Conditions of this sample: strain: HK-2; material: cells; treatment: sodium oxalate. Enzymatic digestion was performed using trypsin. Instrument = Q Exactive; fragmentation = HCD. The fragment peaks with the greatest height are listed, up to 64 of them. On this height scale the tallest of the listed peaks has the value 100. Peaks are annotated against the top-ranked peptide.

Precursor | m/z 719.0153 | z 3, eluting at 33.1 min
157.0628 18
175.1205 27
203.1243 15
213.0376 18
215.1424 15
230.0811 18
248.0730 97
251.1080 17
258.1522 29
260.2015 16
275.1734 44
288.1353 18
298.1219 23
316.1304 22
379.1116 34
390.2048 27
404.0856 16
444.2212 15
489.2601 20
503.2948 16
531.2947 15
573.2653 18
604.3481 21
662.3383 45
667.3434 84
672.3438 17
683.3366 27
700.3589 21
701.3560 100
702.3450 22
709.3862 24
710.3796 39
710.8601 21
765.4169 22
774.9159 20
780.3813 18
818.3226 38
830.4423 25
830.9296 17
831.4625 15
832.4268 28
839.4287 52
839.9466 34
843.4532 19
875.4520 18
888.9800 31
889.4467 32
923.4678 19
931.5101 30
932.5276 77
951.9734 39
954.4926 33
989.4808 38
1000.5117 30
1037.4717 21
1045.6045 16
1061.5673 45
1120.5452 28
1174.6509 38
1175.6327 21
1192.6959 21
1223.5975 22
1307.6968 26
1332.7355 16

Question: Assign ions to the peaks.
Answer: 175.1205 = y(1), 248.0730 = b(2), 379.1116 = b(3), 531.2947 = y(9)++, 604.3481 = y(5), 710.3796 = y(13)++, 774.9159 = y(14)++, 839.4287 = y(15)++, 932.5276 = y(8), 954.4926 = y(17)++, 1061.5673 = y(9), 1174.6509 = y(10), 1332.7355 = y(12)

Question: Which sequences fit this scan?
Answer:
- SC[Carbamidomethyl]MVEESGTLESQLEATKR 0.99

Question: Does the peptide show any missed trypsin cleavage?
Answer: 1 in total, after K18.

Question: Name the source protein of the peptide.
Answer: Spectrin alpha chain, non-erythrocytic 1 (SPTAN1, Q13813), residues 2232 to 2250.

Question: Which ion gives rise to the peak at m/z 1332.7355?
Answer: m/z 1332.7355 is assigned as y(12), that is, the last 12 residues (GTLESQLEATKR), charge 1+.

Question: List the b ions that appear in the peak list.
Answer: b2 and b3.